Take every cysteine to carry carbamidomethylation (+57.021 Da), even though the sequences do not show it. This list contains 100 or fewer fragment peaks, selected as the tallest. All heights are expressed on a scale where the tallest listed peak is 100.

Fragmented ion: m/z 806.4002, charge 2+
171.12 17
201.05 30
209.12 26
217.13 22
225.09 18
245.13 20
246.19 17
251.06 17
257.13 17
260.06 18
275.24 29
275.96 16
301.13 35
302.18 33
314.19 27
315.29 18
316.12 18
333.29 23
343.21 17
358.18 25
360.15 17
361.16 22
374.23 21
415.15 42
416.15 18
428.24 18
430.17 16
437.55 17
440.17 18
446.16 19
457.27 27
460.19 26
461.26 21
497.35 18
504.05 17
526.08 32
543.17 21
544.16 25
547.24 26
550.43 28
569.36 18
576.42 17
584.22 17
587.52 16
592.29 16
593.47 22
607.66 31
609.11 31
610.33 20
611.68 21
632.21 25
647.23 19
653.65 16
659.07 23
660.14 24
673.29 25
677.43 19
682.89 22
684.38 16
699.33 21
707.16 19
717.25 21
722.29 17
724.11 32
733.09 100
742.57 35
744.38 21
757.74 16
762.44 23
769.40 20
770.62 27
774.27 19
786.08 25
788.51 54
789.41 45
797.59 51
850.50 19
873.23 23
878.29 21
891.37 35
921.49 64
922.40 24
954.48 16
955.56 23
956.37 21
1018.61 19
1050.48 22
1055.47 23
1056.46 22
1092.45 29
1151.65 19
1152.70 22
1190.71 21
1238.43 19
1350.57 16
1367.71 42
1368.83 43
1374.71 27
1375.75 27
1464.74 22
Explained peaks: y2 +KK = 275.24, y3 +V = 374.23, y7 = 850.50, y8 +A = 921.49, y9 +E = 1050.48, y9²⁺ = 526.08, y10 +T = 1151.65, y10²⁺ = 576.42, y12 +TD = 1367.71, y12²⁺ = 684.38, y13 +P = 1464.74, y13²⁺ = 733.09, b2 +FP = 245.13, b7 = 762.44, b8 +E = 891.37, b11 +FEA = 1238.43, y2-H2O = 257.13, b5-H2O = 544.16, b6-H2O = 673.29, b7-H2O = 744.38, a2 = 217.13, precursor-H2O²⁺ = 797.59, y8+i = 922.40, y12+i = 1368.83
Sequence: FPTDTEAEFEAVKK, probability 99%
PTMs: none; Molecular formula: C73H110N16O25; Precursor error: +1.9 ppm; Matched intensity: 30%; Precursor neutral mass: 1610.786 Da; Order not shown by the fragments: T3-D4, F9-A11

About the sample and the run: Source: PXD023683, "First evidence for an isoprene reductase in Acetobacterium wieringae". Sample conditions: organism: enrichment culture (Acetobacterium wieringae and Comamonas sp.); material: cells; medium: H2/bicarbonate minimal medium; treatment: isoprene; time: 10 days. Digest: trypsin. Spectra from Orbitrap Fusion Lumos, fragmentation method HCD. Fragments were measured at unit resolution, so match them within 0.5 m/z.